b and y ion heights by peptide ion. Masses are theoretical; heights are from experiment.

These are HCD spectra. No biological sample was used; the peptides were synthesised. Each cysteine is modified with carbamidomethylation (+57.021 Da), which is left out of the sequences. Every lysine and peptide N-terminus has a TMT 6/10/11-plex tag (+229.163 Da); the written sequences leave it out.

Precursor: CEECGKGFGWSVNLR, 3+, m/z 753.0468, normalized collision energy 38
{175.1190, 100} (y1+)
{742.3574, 62} (b9++)
{390.2009, 33} (b1+)
{611.8016, 33} (b6++)
{725.4119, 33} (y11++)
{878.9130, 33} (b11++)
{648.2861, 29} (b3+)
{831.4471, 29} (y7+)
{1035.5370, 29} (y9+)
{1042.0107, 29} (b14++)
{519.2435, 24} (b2+)
{588.3464, 24} (y5+)
{640.3124, 24} (b7++)
{713.8466, 24} (b8++)
{805.4272, 19} (y12++)
{835.3970, 19} (b10++)
{985.4687, 19} (b13++)
{288.2030, 14} (y2+)
{402.2459, 14} (y3+)
{501.3144, 14} (y4+)
{696.9011, 14} (y10++)
{774.4257, 14} (y6+)
{808.3167, 14} (b4+)
{978.5156, 14} (y8+)
{934.4697, 10} (y14++)

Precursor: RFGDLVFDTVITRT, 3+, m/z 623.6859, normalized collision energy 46
{353.1977, 100} (b4++)
{705.3881, 24} (b4+)
{590.3217, 16} (b8++)
{589.3668, 15} (y5+)
{690.4145, 12} (y6+)
{409.7397, 9} (b5++)
{490.2984, 8} (y4+)
{459.2740, 6} (b6++)
{377.2143, 5} (y3+)
{805.4414, 5} (y7+)
{818.4722, 5} (b5+)
{952.5098, 5} (y8+)
{193.6393, 4} (b1++)
{276.1666, 4} (y2+)
{295.6842, 3} (b3++)
{640.8455, 3} (b9++)
{386.2713, 2} (b1+)
{532.8082, 2} (b7++)
{917.5406, 2} (b6+)
{1179.6360, 2} (b8+)

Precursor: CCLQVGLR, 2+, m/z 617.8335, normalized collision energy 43
{550.2315, 100} (b2+)
{175.1190, 94} (y1+)
{390.2009, 49} (b1+)
{663.3156, 33} (b3+)
{791.3741, 33} (b4+)
{345.2245, 11} (y3+)
{845.4662, 9} (y7+)
{444.2929, 8} (y4+)
{288.2030, 6} (y2+)
{685.4355, 4} (y6+)
{890.4426, 4} (b5+)
{572.3515, 3} (y5+)

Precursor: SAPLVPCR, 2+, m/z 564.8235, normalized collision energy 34
{697.4446, 100} (b5+)
{598.3762, 78} (b4+)
{388.2393, 72} (b2+)
{741.4076, 59} (y6+)
{175.1190, 52} (y1+)
{317.2022, 46} (b1+)
{432.2024, 38} (y3+)
{812.4447, 23} (y7+)
{954.5280, 12} (b7+)
{531.2708, 6} (y4+)
{485.2921, 5} (b3+)
{644.3549, 3} (y5+)
{335.1496, 2} (y2+)

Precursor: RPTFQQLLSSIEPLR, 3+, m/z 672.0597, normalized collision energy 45
{385.2558, 100} (y3+)
{494.2823, 94} (b6++)
{175.1190, 93} (y1+)
{801.4465, 58} (y7+)
{430.2530, 55} (b5++)
{714.4145, 52} (y6+)
{550.8243, 40} (b7++)
{914.5306, 33} (y8+)
{386.2713, 32} (b1+)
{859.4988, 29} (b5+)
{607.3664, 21} (b8++)
{987.5573, 21} (b6+)
{731.4402, 15} (b4+)
{642.3695, 14} (y11++)
{1027.6146, 13} (y9+)
{514.2984, 12} (y4+)
{627.3824, 12} (y5+)
{650.8824, 12} (b9++)
{366.2237, 9} (b4++)
{288.2030, 5} (y2+)
{292.6895, 5} (b3++)
{694.3984, 5} (b10++)
{1100.6414, 5} (b7+)
{193.6393, 4} (b1++)
{584.3718, 4} (b3+)
{815.4617, 4} (b12++)
{1155.6732, 4} (y10+)
{357.7109, 3} (y6++)
{1283.7318, 2} (y11+)
{1628.9006, 2} (y14+)
{483.3241, 1} (b2+)
{1387.7896, 1} (b10+)
{1430.8002, 1} (y12+)

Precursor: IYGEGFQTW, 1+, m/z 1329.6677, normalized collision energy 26
{1024.5302, 100} (b7+)
{1125.5778, 95} (b8+)
{896.4716, 63} (b6+)
{692.3817, 57} (b4+)
{506.3176, 37} (b2+)
{987.4207, 35} (y8+)
{343.2543, 29} (b1+)
{749.4031, 27} (b5+)
{563.3391, 15} (b3+)
{824.3574, 5} (y7+)
{434.2034, 4} (y3+)
{205.0972, 1} (y1+)

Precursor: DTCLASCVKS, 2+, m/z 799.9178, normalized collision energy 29
{747.3965, 100} (b9++)
{345.1971, 69} (b1+)
{790.3967, 52} (b5+)
{809.4388, 35} (y5+)
{463.3078, 32} (y2+)
{719.3596, 32} (b4+)
{880.4760, 31} (y6+)
{606.2755, 23} (b3+)
{1254.6383, 22} (y9+)
{1153.5907, 17} (y8+)
{446.2448, 16} (b2+)
{722.4068, 16} (y4+)
{562.3762, 12} (y3+)
{993.5601, 12} (y7+)
{877.4287, 11} (b6+)
{1037.4594, 11} (b7+)
{1136.5277, 11} (b8+)

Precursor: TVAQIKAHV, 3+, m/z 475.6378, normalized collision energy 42
{430.2863, 100} (b2+)
{501.3234, 100} (b3+)
{550.3656, 91} (b6++)
{629.3820, 84} (b4+)
{255.1452, 60} (y2+)
{331.2179, 58} (b1+)
{742.4661, 16} (b5+)
{585.8842, 13} (b7++)
{326.1823, 9} (y3+)
{683.4402, 8} (y4+)
{796.5242, 3} (y5+)
{118.0863, 2} (y1+)
{924.5828, 2} (y6+)
{342.2237, 1} (y4++)

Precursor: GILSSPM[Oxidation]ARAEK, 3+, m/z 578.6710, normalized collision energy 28
{579.8287, 100} (b9++)
{576.3555, 25} (y3+)
{400.2757, 17} (b2+)
{687.4238, 17} (b5+)
{376.2757, 14} (y1+)
{505.3183, 11} (y2+)
{513.3598, 11} (b3+)
{600.3918, 11} (b4+)
{667.8686, 11} (y10++)
{287.1917, 8} (b1+)
{402.2505, 8} (y5++)
{611.3266, 6} (y9++)
{567.8105, 3} (y8++)

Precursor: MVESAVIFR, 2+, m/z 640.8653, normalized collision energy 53
{175.1190, 100} (y1+)
{361.2107, 77} (b1+)
{589.3217, 48} (b3+)
{676.3537, 48} (b4+)
{460.2791, 32} (b2+)
{747.3909, 17} (b5+)
{322.1874, 15} (y2+)
{435.2714, 5} (y3+)
{692.4090, 4} (y6+)
{534.3398, 2} (y4+)
{605.3770, 2} (y5+)
{846.4592, 2} (b6+)
{821.4516, 1} (y7+)

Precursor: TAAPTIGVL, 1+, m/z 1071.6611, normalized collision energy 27
{473.2921, 100} (b3+)
{784.4766, 67} (b6+)
{940.5665, 67} (b8+)
{841.4981, 31} (b7+)
{599.3763, 29} (y6+)
{671.3926, 26} (b5+)
{402.2550, 21} (b2+)
{331.2179, 8} (b1+)
{670.4134, 7} (y7+)
{570.3448, 4} (b4+)
{741.4505, 2} (y8+)
{401.2758, 1} (y4+)